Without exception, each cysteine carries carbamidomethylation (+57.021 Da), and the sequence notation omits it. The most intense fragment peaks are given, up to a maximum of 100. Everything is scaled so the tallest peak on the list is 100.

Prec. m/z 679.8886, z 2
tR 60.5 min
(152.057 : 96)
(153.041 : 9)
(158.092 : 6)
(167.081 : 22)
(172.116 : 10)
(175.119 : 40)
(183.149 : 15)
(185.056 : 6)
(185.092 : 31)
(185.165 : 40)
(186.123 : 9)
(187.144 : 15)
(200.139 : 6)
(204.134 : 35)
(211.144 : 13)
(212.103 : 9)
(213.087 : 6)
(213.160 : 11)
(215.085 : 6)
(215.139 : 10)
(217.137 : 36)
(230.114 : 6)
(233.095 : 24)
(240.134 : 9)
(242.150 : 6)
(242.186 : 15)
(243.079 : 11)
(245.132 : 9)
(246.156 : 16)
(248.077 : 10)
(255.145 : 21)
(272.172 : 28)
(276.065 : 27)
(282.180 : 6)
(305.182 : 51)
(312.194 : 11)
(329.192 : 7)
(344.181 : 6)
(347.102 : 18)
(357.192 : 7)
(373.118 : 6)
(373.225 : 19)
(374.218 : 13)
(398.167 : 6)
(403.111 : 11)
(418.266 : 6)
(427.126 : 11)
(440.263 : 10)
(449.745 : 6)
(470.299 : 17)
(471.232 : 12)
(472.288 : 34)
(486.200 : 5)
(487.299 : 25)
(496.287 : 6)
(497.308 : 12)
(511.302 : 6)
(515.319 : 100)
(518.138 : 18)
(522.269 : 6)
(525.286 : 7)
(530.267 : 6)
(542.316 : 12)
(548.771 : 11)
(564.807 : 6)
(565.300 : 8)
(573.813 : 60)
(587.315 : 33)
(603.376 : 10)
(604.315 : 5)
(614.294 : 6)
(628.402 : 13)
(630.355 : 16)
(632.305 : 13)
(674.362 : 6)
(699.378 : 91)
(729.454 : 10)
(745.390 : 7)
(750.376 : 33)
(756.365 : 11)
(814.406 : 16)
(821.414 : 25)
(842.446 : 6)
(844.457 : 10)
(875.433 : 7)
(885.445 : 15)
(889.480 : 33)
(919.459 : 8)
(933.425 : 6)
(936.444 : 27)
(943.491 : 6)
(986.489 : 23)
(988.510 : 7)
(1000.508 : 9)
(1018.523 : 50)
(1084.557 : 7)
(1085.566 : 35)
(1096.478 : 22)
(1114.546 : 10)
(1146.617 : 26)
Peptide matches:
* VLKECTLPLTGK (prob. 0.99)
Elemental formula: C60H107N15O18S; Monoisotopic mass: 1357.7639 Da; Matched intensity: 30%; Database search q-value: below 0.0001; Protein: 3-oxoadipate CoA-succinyl transferase, beta subunit (dxnH, Q5LNX0); Position in protein: 153-164; Measured neutral mass: 1357.763 Da
Marked peaks:
204.134,y2
305.182,y3
418.266,y4
515.319,y5
628.402,y6
729.454,y7
889.480,y8
1018.523,y9
1146.617,y10
573.813,y10(2+)
630.355,y11(2+)
213.160,b2
470.299,b4
844.457,b7
186.123,y2-H2O
497.308,y5-H2O
1000.508,y9-H2O
564.807,y10-H2O(2+)
565.300,y10-NH3(2+)
185.165,a2
312.194,int(TLP)

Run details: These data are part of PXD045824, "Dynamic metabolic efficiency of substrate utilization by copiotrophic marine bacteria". The study's record names Alteromonas macleodii and Ruegeria pomeroyi DSS-3. For digestion, trypsin was used. The experiment used Orbitrap Fusion as its mass spectrometer.